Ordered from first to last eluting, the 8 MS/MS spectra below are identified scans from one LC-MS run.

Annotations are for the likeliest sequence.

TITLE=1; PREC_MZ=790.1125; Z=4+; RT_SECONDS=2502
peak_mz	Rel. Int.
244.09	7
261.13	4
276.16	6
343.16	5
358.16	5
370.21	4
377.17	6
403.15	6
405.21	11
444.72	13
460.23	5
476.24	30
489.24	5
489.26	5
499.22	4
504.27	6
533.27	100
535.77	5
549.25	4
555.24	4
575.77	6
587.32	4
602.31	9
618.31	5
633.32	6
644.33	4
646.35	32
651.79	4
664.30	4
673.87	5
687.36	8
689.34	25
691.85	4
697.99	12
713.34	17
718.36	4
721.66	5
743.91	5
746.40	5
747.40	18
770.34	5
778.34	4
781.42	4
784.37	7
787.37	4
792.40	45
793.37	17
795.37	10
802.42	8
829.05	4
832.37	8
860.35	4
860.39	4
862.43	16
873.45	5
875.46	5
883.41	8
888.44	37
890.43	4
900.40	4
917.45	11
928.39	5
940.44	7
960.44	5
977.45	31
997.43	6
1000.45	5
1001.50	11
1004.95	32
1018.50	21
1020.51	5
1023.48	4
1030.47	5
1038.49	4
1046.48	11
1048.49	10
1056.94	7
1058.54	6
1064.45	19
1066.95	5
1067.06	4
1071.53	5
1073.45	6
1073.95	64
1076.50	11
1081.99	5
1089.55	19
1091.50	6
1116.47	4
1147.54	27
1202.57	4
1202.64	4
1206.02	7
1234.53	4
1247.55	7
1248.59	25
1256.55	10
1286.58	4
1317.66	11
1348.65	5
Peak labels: 276.16: y2, 405.21: y3, 476.24: y4, 533.27: y5, 646.35: y6, 747.40: y7, 862.43: y8, 977.45: y9, 1048.49: y10, 713.34: b6, 883.41: b15(2+), 940.44: b16(2+), 1004.95: b17(2+), 1206.02: b21(2+), 1256.55: b22(2+), 1030.47: y10-H2O, 746.40: b7-CH4SO, 1046.48: b18-H2O(2+), 1081.99: b19-H2O(2+), 1247.55: b22-H2O(2+), 244.09: int EN, 403.15: int TADD
Candidates, best first:
1) LPHFAM[+15.9949]PPEITRDDENETADDTLGAETR | 0.90

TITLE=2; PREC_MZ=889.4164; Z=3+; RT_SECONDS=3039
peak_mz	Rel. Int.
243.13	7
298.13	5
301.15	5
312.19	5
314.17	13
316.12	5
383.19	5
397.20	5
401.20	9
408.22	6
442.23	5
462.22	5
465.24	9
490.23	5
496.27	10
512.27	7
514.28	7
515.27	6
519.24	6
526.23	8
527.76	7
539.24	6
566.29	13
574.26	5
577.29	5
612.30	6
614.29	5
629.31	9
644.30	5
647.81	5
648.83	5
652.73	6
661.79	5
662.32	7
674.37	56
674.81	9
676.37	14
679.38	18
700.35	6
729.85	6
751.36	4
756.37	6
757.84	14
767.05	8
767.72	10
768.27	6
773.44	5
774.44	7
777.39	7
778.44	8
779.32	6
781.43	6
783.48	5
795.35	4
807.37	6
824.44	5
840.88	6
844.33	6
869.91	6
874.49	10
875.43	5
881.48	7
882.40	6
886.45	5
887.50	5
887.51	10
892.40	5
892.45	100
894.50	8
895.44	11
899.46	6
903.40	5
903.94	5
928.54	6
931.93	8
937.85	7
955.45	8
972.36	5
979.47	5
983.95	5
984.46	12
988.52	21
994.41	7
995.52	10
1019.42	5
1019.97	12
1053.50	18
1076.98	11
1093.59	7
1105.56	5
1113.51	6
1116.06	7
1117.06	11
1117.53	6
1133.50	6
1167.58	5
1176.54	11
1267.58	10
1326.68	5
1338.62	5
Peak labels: 408.22: y4, 465.24: y5, 566.29: y6, 679.38: y7, 778.44: y8, 1053.50: y10, 1267.58: y12, 1338.62: y13, 903.94: y17(2+), 983.95: y18(2+), 1076.98: y20(2+), 1133.50: y21(2+), 314.17: b3, 401.20: b4, 514.28: b5, 629.31: b6, 700.35: b7, 757.84: b14(2+), 807.37: b15(2+), 383.19: b4-H2O, 496.27: b5-H2O
Candidates, best first:
1) LAESLDAC[+57.0215]KPNEADVC[+57.0215]DVITGFGGK | 0.99

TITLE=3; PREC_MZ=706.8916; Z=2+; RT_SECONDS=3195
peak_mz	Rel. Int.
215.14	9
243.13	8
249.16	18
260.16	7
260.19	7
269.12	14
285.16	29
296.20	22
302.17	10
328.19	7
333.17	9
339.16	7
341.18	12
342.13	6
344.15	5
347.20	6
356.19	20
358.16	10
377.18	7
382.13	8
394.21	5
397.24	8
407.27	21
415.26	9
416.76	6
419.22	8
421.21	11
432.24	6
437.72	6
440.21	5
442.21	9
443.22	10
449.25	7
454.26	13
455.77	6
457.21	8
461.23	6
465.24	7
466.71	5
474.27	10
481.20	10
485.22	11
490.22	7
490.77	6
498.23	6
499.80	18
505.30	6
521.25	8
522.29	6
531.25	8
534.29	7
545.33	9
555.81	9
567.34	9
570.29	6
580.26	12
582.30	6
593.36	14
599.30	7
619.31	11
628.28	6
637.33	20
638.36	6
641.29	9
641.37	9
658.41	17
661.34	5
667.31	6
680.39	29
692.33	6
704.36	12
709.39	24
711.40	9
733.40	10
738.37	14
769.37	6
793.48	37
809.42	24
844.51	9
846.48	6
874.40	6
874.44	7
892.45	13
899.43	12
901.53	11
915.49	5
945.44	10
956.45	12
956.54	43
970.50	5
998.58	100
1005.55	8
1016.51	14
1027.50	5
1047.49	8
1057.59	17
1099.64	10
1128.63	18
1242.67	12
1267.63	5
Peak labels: 260.19: y2, 407.27: y3, 593.36: y5, 680.39: y6, 793.48: y7, 397.24: y7(2+), 956.54: y8, 1057.59: y9, 1128.63: y10, 1242.67: y11, 285.16: b3, 356.19: b4, 555.81: y10-H2O(2+), 339.16: b4-NH3, 421.21: int SSVF
Candidates, best first:
1) AVNATYISSVFLK | 0.99
Likely interfering peptide: LSLTPGSVLLVEGK, 2+, precursor 706.92. Ions: 333.17: y3, 415.26: b4, 432.24: y4, 545.33: y5, 658.41: y6, 844.51: y8, 901.53: y9, 998.58: y10, 1099.64: y11

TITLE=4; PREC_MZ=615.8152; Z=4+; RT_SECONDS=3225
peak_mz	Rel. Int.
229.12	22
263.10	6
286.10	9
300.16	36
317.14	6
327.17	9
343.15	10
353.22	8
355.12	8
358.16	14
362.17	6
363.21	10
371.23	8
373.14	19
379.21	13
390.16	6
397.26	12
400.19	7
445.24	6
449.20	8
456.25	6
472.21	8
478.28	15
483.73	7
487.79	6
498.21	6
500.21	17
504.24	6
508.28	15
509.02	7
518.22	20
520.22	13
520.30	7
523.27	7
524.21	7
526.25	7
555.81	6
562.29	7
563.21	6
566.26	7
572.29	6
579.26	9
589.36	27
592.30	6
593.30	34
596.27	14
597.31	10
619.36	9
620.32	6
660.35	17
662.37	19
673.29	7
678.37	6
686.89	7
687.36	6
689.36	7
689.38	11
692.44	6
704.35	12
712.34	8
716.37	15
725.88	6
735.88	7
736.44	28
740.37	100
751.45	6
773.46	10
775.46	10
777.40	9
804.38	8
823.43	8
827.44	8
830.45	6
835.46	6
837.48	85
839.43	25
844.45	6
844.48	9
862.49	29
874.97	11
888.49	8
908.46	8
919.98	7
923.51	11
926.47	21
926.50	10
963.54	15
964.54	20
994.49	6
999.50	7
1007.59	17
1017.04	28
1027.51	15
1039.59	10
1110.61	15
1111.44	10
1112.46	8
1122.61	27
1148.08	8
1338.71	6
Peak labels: 397.26: y3, 662.37: y5, 775.46: y6, 862.49: y7, 963.54: y8, 1110.61: y9, 555.81: y9(2+), 1338.71: y11, 874.97: y15(2+), 923.51: y16(2+), 390.16: b4, 518.22: b5, 712.34: b7, 508.28: y4-NH3, 844.48: y7-H2O, 725.88: y12-NH3(2+), 286.10: b3-NH3, 373.14: b4-NH3, 500.21: b5-H2O, 362.17: a4
Candidates, best first:
1) TSNSQPPPAIEDLFTSLHQHIK | 0.99
Likely interfering peptide: SDTSVFDVFGR, 2+, precursor 615.29. Ions: 379.21: y3, 478.28: y4, 593.30: y5, 740.37: y6, 926.47: y8

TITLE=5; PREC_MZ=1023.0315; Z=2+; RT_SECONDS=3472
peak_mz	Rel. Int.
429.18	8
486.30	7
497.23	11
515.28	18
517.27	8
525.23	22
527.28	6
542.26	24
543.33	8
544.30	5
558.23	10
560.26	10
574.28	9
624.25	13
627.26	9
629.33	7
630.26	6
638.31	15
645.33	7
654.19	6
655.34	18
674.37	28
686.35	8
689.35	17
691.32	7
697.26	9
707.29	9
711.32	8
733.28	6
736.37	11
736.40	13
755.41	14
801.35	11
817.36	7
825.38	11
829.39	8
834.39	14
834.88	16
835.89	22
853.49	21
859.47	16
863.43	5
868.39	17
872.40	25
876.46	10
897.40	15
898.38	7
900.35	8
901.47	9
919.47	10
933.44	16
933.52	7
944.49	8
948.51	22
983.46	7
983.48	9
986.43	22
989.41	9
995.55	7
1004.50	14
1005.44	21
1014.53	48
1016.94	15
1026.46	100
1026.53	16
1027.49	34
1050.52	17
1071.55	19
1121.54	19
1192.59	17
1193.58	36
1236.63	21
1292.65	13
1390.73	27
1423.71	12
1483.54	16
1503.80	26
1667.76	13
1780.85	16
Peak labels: 1050.52: y9, 1121.54: y10, 1192.59: y11, 1390.73: y13, 1503.80: y14, 542.26: b5, 655.34: b6, 853.49: b8, 995.55: b10, 574.28: y5-NH3, 525.23: b5-NH3, 638.31: b6-NH3, 736.40: b7-H2O, 1014.53: precursor-NH3(2+)
Candidates, best first:
1) QNEGIIVVAATNFPESLDK | 0.90

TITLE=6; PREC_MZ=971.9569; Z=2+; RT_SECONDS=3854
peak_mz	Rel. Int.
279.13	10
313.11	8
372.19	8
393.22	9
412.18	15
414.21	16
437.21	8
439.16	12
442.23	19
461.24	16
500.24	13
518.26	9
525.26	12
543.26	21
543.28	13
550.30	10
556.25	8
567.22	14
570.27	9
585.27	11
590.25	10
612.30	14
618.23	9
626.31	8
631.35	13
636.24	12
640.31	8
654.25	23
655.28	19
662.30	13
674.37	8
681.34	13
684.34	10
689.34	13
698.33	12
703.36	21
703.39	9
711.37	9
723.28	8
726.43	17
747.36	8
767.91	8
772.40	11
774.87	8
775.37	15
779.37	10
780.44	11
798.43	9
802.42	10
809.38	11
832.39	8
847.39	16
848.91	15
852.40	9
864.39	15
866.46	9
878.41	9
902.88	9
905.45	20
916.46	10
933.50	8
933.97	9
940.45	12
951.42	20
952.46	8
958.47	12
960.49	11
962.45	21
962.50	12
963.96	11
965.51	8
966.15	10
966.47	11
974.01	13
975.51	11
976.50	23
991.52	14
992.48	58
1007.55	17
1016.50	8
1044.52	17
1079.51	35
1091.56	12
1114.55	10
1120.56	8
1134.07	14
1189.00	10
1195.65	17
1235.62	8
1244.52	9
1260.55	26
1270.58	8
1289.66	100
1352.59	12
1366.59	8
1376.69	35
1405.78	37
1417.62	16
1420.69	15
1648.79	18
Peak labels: 550.30: y4, 681.34: y5, 992.48: y8, 1079.51: y9, 1289.66: y11, 1376.69: y12, 1648.79: y16, 439.16: b4, 567.22: b6, 654.25: b7, 864.39: b9, 951.42: b10, 878.41: y7-NH3, 636.24: b7-H2O
Candidates, best first:
1) FM[+15.9949]GSGASPLSPDVMDFLR | 0.90

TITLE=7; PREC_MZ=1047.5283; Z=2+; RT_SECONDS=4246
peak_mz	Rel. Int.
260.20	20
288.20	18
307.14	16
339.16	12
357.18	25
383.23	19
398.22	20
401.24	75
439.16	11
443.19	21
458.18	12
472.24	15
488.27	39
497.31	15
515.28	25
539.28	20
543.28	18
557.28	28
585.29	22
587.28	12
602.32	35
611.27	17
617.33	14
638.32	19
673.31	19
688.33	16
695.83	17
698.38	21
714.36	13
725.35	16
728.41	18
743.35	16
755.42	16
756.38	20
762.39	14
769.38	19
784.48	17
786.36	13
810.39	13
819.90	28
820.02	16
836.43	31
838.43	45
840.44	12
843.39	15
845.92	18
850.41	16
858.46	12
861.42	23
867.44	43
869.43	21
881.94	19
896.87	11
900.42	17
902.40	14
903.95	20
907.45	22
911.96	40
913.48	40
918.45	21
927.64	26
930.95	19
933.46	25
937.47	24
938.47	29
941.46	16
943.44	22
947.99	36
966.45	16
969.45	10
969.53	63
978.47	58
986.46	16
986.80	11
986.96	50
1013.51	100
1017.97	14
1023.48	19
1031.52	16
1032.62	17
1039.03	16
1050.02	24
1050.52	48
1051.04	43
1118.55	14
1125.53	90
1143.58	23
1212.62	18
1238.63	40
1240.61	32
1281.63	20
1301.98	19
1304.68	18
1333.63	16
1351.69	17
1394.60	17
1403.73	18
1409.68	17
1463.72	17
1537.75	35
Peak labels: 288.20: y2, 762.39: y6, 978.47: y8, 1125.53: y9, 1238.63: y10, 1351.69: y11, 1537.75: y13, 769.38: y13(2+), 743.35: b8, 969.53: b10, 1463.72: y12-NH3, 867.44: y15-H2O(2+), 539.28: b6-H2O, 725.35: b8-H2O, 838.43: b9-H2O, 1039.03: precursor-NH3(2+)
Candidates, best first:
1) EGVGTLGELIFTDNSSWIR | 0.90

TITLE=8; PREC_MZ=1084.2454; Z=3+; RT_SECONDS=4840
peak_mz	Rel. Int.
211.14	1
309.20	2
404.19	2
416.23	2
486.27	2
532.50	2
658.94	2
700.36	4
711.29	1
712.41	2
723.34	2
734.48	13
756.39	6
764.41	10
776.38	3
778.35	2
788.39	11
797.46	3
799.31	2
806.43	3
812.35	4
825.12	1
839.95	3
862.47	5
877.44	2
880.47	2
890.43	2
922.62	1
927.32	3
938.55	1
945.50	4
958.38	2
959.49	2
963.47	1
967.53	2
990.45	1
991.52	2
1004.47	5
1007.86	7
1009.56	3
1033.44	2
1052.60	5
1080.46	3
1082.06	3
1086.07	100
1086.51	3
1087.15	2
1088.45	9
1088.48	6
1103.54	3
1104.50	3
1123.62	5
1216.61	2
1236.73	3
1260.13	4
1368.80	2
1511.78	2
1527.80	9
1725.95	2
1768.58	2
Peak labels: 404.19: y3, 788.39: y7, 1004.47: y9, 1103.54: y10, 1216.61: y11, 1527.80: y14, 764.41: y14(2+), 1082.06: y19(2+), 734.48: b7, 1086.51: y10-NH3
Candidates, best first:
1) VLPPITLPADAFPDYIPITIVDTPSSIDNR | 0.90

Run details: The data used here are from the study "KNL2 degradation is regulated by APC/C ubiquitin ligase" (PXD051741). The biological source of the sample is Arabidopsis thaliana. Recorded for this sample: extract: IgG bead affinity purification, in-gel tryptic digest. Digestion of the proteins employed trypsin. Source instrument: maXis.